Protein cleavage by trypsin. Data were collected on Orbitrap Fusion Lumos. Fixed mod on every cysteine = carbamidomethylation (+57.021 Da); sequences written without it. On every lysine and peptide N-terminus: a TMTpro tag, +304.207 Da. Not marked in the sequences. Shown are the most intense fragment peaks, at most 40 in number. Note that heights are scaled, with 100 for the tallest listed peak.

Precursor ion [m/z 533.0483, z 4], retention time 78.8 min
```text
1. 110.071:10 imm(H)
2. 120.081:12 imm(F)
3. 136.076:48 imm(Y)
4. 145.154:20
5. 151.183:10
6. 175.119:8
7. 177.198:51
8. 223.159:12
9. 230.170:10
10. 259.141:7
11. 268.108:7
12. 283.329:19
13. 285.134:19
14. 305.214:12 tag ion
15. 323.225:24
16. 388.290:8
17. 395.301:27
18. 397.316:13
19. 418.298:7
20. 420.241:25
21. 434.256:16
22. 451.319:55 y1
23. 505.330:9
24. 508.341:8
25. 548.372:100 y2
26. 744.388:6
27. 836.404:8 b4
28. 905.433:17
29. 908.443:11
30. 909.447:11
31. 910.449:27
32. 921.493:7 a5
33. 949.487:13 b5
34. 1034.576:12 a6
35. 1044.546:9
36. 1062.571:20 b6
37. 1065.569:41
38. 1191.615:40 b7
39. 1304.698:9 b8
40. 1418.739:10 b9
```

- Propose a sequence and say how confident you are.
  FHCSLLELNYPK
Chance of being right: 0.99
Could also be: none

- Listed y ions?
  y1 and y2.

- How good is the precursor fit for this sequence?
  Theoretical m/z 533.0482; mass error +0.2 ppm.

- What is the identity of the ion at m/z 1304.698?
  m/z 1304.698 is b8: the first 8 residues (FHCSLLEL), charge 1+.